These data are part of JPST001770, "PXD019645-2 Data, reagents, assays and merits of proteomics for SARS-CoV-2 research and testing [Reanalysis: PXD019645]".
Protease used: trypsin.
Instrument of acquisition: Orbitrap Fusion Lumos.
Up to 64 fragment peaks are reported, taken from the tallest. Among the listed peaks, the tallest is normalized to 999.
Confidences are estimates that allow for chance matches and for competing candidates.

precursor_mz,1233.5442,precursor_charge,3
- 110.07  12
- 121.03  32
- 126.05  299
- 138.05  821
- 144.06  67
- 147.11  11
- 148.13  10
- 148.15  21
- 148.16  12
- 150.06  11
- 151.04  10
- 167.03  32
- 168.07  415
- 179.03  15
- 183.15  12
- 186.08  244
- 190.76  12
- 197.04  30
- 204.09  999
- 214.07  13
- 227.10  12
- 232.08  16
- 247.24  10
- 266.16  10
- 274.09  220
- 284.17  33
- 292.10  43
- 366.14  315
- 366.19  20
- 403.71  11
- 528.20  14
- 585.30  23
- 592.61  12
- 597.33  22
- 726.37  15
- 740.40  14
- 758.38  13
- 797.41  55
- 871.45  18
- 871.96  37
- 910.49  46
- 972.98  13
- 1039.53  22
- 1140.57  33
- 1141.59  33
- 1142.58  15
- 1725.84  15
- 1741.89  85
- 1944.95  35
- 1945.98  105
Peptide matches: {"GLGFN(+1954.70)LTELAEAEIHK selected as M+2": "90%"}
PTMs: an N-glycan of composition HexNAc5Hex4NeuAc1 on N5 | Chemical formula: C153H246N26O78 | Monoisotopic mass: 3695.6082 Da | Explained intensity: 80% | Cleavages seen: 8 of 15 | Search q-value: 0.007 | Measured neutral mass: 3697.611 Da (M+2 peak) | Order not shown by the fragments: G1-L6, A12-I14
Marked peaks: 204.09 [HexNAc oxonium]; 138.05 [HexNAc fragment oxonium]; 168.07 [HexNAc-2H2O oxonium]; 366.14 [HexHexNAc oxonium]; 186.08 [HexNAc-H2O oxonium]; 274.09 [NeuAc-H2O oxonium]; 1741.89 [Y0]; 144.06 [HexNAc fragment oxonium]; 797.41 [y(7)]; 910.49 [y(8)]; 292.10 [NeuAc oxonium]; 284.17 [y(2)]; 1140.57 [y(10)]; 585.30 [b(6)-NH3]; 597.33 [y(5)]; 1039.53 [y(9)]; 871.45 [Y0²⁺]; 726.37 [y(6)]; 528.20 [Hex2HexNAc oxonium]; 972.98 [Y1²⁺]; 110.07 [imm H]; 147.11 [y(1)]; 266.16 [y(2)-H2O]